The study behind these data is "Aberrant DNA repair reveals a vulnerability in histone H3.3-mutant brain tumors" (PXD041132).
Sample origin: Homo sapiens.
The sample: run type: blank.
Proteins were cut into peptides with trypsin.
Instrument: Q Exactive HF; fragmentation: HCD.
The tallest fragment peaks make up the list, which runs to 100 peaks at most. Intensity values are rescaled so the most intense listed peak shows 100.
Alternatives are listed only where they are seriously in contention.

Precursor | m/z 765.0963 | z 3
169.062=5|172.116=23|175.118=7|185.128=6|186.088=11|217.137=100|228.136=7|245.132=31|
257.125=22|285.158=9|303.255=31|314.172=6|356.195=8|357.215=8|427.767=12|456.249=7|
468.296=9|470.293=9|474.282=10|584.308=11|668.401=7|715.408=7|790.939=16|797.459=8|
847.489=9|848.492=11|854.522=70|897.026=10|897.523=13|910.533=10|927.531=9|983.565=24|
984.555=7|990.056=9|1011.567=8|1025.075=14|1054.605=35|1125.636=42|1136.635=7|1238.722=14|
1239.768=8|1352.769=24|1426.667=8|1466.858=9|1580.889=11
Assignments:
mz,ion
185.128,internal IA
186.088,internal GQ
217.137,a2
228.136,internal QV
245.132,b2
257.125,internal AGQ
285.158,internal GQV
356.195,internal AGQV
427.767,y7²⁺
456.249,internal QVLD
474.282,y4
790.939,y14²⁺
847.489,y15²⁺
854.522,y7
897.026,y16²⁺
897.523,y16²⁺ M+1
983.565,y8
1025.075,y19²⁺
1054.605,y9
1125.636,y10
1238.722,y11
1352.769,y12
1580.889,y14
Suggested sequence: MIAGQVLDINLAAEPK(prop)VNRGK (high)
PTMs: propionylation on K16 | Formula: C100H173N29O30S | Mass error: +2.0 ppm | Bonds covered: 11 of 20 | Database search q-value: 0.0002 | Protein match: Heterogeneous nuclear ribonucleoproteins C1/C2 (HNRNPC, P07910) | Residues: 74-94 | Protein's organism: Homo sapiens | Observed mass: 2292.267 Da | Order taken from the database: M1-I2, A3-Q5, D8-I9, P15-V17, N18-K21